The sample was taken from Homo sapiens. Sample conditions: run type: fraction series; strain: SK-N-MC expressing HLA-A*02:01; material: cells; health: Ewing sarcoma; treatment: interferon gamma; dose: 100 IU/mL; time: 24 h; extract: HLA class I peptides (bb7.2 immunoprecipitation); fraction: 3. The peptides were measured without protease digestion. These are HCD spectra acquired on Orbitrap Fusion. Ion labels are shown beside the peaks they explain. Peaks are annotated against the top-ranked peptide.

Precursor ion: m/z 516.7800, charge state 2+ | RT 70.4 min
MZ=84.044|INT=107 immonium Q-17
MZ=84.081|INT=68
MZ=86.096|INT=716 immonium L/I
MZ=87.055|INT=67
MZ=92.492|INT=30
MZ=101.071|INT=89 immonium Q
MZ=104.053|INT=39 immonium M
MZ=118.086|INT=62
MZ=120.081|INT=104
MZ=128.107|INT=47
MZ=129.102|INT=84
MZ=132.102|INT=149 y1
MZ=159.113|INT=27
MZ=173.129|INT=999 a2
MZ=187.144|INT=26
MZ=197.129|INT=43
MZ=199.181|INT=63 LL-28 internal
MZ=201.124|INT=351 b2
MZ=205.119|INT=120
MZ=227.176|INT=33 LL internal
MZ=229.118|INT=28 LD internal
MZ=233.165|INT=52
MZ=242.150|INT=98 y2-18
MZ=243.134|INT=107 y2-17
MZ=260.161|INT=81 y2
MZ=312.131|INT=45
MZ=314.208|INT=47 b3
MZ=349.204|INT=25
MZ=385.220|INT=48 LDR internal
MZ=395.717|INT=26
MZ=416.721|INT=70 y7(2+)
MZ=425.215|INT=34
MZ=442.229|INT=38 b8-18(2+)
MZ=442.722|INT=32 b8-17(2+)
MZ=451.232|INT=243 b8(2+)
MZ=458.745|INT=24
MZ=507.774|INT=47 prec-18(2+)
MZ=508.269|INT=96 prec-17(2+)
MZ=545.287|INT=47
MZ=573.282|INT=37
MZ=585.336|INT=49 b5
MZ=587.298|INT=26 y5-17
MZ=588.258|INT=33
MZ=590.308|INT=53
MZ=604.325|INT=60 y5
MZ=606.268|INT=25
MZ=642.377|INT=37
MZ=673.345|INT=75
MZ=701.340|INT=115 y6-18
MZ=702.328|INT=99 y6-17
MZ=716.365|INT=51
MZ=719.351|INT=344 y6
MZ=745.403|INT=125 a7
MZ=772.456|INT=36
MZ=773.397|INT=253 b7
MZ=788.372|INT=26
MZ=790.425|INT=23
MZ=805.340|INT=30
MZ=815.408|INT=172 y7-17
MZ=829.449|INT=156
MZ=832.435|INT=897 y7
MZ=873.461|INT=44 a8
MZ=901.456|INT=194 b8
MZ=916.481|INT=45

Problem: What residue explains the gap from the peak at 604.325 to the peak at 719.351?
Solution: Here the gap is 115.026, a match for aspartate (D) with its residue mass of 115.027.

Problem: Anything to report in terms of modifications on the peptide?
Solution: Negative.

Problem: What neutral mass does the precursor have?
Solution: 1031.545 Da, which is the difference m/z − 1.00728 multiplied by 2.

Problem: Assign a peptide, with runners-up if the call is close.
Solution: SLLDRGMQL
Probability: 99%
Also possible: -